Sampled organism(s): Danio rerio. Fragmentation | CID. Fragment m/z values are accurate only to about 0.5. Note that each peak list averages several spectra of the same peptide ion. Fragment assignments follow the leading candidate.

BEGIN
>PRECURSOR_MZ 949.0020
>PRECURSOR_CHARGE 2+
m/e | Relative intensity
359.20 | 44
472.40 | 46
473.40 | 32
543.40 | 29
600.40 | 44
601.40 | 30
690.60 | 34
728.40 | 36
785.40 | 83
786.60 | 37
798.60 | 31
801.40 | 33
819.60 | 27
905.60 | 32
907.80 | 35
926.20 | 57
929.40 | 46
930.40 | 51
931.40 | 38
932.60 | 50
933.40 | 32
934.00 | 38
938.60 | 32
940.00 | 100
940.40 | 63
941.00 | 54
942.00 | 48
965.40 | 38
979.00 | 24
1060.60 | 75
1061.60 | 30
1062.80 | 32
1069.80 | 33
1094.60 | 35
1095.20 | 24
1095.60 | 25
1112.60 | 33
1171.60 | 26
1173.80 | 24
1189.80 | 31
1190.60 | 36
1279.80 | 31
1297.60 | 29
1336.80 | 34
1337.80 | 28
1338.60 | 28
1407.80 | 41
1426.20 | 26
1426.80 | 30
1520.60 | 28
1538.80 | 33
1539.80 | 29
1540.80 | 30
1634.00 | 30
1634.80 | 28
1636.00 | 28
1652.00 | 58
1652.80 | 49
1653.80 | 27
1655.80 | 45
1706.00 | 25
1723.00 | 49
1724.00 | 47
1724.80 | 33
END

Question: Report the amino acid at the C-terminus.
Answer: Arginine, R.

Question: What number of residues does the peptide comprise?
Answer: The peptide has 17 residues.

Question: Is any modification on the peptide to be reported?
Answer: No, nothing to report.

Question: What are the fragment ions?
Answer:
359.20  y3
472.40  y4
543.40  b6-H2O
600.40  y5
728.40  y6
785.40  y7
786.60  y7 M+1
819.60  b8-H2O
932.60  y8
933.40  y8 M+1
940.00  p-H2O++
965.40  b9
1060.60  y9
1061.60  y9 M+1
1112.60  b10
1171.60  y10-H2O
1189.80  y10
1297.60  b12
1336.80  y11
1337.80  y11 M+1
1407.80  y12
1520.60  y13 or b14-H2O
1538.80  b14
1539.80  b14 M+1
1634.00  b15-H2O
1652.00  b15
1652.80  b15 M+1
1706.00  b16-NH3
1723.00  b16
1724.00  b16 M+1

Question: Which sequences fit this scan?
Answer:
- AGTFLAFEQFGQQLLAR	99%

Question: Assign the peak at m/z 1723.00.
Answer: m/z 1723.00, ion b16, the first 16 residues (AGTFLAFEQFGQQLLA), charge 1+.

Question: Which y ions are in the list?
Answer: y3, y4, y5, y6, y7, y8, y9, y10, y11 and y12.

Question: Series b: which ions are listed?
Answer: b9, b10, b12, b14, b15 and b16.